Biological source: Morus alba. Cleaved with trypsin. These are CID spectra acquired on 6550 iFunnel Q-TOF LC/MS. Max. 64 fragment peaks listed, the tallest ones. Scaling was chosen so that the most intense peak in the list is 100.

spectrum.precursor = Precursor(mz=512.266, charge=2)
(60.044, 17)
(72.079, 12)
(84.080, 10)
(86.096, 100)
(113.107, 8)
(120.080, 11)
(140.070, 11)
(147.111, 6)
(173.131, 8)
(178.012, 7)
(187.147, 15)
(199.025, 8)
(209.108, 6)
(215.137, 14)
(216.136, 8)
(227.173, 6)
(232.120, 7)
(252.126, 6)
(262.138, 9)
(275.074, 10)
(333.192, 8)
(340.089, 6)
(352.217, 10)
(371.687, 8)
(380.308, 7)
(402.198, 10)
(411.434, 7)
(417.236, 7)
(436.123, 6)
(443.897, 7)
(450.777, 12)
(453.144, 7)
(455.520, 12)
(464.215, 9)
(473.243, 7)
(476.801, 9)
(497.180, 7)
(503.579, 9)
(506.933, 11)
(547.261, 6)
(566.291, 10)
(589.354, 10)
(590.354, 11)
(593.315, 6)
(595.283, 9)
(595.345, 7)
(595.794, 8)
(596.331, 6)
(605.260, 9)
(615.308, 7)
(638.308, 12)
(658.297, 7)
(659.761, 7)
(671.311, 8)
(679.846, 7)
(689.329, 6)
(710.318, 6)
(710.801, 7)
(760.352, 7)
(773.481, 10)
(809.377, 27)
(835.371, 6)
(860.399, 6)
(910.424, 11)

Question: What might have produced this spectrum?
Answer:
- LTVDFDWK (confidence 90%)

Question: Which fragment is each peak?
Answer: 72.079 imm(V) | 84.080 imm(K-NH3) | 86.096 imm(L/I) | 120.080 imm(F) | 147.111 y1 | 187.147 a2 | 215.137 b2 | 333.192 y2 | 595.283 y4 | 710.318 y5 | 809.377 y6 | 910.424 y7

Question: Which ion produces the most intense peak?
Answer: The ion imm(L/I) accounts for m/z 86.096: the immonium ion of leucine or isoleucine.

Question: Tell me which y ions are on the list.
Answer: y1, y2, y4, y5, y6 and y7.

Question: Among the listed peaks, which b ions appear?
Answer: b2.